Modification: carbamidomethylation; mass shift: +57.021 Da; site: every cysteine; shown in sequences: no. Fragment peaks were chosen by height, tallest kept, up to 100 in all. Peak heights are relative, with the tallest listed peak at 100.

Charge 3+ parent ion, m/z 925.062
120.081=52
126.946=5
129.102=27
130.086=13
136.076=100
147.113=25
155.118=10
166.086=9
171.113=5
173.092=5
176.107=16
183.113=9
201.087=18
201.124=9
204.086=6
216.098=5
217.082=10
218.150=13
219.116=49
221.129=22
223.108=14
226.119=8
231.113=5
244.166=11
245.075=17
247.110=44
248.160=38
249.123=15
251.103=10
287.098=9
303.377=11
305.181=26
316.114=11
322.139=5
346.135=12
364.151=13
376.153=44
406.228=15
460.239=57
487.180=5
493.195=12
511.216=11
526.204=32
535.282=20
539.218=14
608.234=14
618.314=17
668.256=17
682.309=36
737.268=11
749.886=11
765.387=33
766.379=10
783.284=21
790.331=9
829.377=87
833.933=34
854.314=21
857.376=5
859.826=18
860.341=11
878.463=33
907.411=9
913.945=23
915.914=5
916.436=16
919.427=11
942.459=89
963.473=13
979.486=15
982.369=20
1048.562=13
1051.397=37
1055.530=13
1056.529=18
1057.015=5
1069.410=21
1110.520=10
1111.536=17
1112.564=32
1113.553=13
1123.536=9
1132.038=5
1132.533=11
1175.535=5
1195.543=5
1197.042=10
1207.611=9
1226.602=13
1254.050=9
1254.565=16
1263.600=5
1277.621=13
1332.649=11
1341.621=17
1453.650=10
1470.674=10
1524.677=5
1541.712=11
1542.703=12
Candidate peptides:
1) M[+15.9949]VEYEDAQSYAEDNGLLFM[+15.9949]ETSAK - fairly confident
PTMs: oxidation on M1 and oxidation on M19; Molecular formula: C118H177N27O46S2; Calculated monoisotopic mass: 2772.1782 Da; Explained intensity: 60%; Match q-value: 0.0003; Protein match: small monomeric GTPase (RAB5B, A0A2B4RXI4); Neutral mass: 2772.164 Da
Ions assigned: 120.081 = imm. F, 129.102 = y1-18, 130.086 = y1-17, 136.076 = imm. Y, 147.113 = y1, 171.113 = int. GL, 173.092 = int. AE-28, 183.113 = b2-64, 201.087 = int. AE, 201.124 = y2-17, 216.098 = int. QS, 217.082 = int. ED-28, 218.150 = y2, 219.116 = a2, 223.108 = int. SY-28, 245.075 = int. ED, 247.110 = b2, 251.103 = int. SY, 287.098 = int. DNG, 305.181 = y3, 316.114 = int. EDA, 322.139 = int. SYA, 364.151 = int. YAE, 376.153 = b3, 406.228 = y4, 539.218 = b4, 668.256 = b5, 682.309 = y6, 783.284 = b6, 829.377 = y7, 854.314 = b7, 878.463 = y8-64, 942.459 = y8, 982.369 = b8, 1048.562 = y10-64, 1051.397 = b9-18, 1055.530 = y9, 1056.529 = y9 13C, 1069.410 = b9, 1112.564 = y10, 1226.602 = y11, 1341.621 = y12, 1453.650 = y13-17, 1470.674 = y13, 1524.677 = y14-17, 1541.712 = y14, 1542.703 = y14 13C

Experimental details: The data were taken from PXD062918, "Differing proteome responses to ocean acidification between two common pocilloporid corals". The sample was prepared from Stylophora pistillata. Sample details: material: whole body tissue; treatment: seawater pCO2 ~940 ppm; time: 62 days; medium: seawater at 28 C; method: Q Exactive HF, label-free. The protease here was trypsin. Precursor fragmentation: HCD.